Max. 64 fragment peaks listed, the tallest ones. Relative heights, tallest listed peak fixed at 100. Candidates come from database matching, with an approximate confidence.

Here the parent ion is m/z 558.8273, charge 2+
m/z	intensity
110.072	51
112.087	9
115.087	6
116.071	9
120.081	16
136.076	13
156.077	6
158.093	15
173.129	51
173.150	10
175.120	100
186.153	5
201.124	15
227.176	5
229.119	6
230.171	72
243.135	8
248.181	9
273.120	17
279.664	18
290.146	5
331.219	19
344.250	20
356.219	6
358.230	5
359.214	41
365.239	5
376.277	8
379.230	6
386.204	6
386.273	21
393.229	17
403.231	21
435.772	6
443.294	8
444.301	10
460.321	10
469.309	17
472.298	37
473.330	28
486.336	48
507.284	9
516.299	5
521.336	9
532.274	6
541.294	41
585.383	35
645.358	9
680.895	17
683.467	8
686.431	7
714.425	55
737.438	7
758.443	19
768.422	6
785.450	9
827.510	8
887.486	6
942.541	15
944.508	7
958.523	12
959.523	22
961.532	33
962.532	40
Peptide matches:
- [TMT6plex]-ELLELN[Deamidated]R [uncertain, 50%]
- [TMT6plex]-EILEIN[Deamidated]R [uncertain, 50%]
Peak assignments, taking the likeliest candidate: 175.12 = y1+, 290.15 = y2+, 403.23 = y3+, 532.27 = y4+, 645.36 = y5+, 758.44 = y6+, 359.21 = b1+, 472.30 = b2+, 585.38 = b3+, 714.43 = b4+, 827.51 = b5+, 942.54 = b6+, 158.09 = y1-NH3+, 273.12 = y2-NH3+, 386.20 = y3-NH3+, 331.22 = a1+, 444.30 = a2+, 686.43 = a4+, 356.22 = internal-LLE, 469.31 = internal-LLEL, 112.09 = immonium R-NH3, 230.17 = tag ion

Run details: Species: Mus musculus. Sample details: strain: C57BL/6J; material: pancreatic islets.